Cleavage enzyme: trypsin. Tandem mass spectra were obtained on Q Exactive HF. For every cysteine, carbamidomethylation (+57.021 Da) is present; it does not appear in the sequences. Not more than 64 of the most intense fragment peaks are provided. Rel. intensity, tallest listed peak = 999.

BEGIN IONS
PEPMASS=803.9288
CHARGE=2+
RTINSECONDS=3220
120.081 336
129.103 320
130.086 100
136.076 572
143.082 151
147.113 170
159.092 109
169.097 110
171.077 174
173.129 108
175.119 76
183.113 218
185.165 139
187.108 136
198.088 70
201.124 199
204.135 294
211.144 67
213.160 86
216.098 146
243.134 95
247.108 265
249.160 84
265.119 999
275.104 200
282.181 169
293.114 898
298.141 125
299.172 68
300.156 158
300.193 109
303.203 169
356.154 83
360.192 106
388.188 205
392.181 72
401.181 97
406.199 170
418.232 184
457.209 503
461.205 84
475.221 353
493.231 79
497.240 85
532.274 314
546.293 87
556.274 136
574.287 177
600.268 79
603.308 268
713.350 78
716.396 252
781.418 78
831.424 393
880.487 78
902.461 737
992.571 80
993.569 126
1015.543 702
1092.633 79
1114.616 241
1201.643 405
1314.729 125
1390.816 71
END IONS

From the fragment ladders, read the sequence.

Taking the precursor at m/z 803.9288 with its charge of 2+, we get a neutral mass of 1605.843 Da.

Reading the y ions from the C-terminus, with water plus a proton (19.018) as the start:
y1 147.113: +128.095 = K
y2 204.135: +57.022 = G
y3 303.203: +99.068 = V
y4 418.232: +115.029 = D
y5 532.274: +114.042 = N
y6 603.308: +71.034 = A
y7 716.396: +113.088 = L/I
y8 831.424: +115.028 = D
y9 902.461: +71.037 = A
y10 1015.543: +113.082 = L/I
y11 1114.616: +99.073 = V
y12 1201.643: +87.027 = S
y13 1314.729: +113.086 = L/I
How far from the last y ion to MH+? 292.12 = a gap, perhaps E + Y

b ions, from the N-terminus, starting at a proton (1.007):
b2 293.114: +292.107 = a gap, perhaps E + Y
b3 406.199: +113.085 = L/I
b4 493.231: +87.032 = S

These singly charged ions give only part of the sequence: <gap 292.107>LSVLADLANDVGK. Read L as L or I.

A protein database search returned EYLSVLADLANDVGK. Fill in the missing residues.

Gap 292.107 -> EY (292.106)
Whole peptide: calculated 1605.825 Da, measured 1605.843.

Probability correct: 99%
Explained peaks: 129.103 = y1-H2O, 130.086 = y1-NH3, 136.076 = imm. Y, 147.113 = y1, 173.129 = LS-CO internal, 183.113 = LS-H2O internal, 185.165 = VL-CO internal, 187.108 = y2-NH3, 201.124 = LS internal, 204.135 = y2, 213.160 = VL internal, 265.119 = a2, 275.104 = b2-H2O, 282.181 = LSV-H2O internal, 293.114 = b2, 299.172 = LAN internal, 300.156 = LAD internal, 300.193 = LSV internal, 303.203 = y3, 388.188 = b3-H2O, 406.199 = b3, 418.232 = y4, 475.221 = b4-H2O, 493.231 = b4, 532.274 = y5, 574.287 = b5-H2O, 603.308 = y6, 716.396 = y7, 831.424 = y8, 902.461 = y9, 1015.543 = y10, 1114.616 = y11, 1201.643 = y12, 1314.729 = y13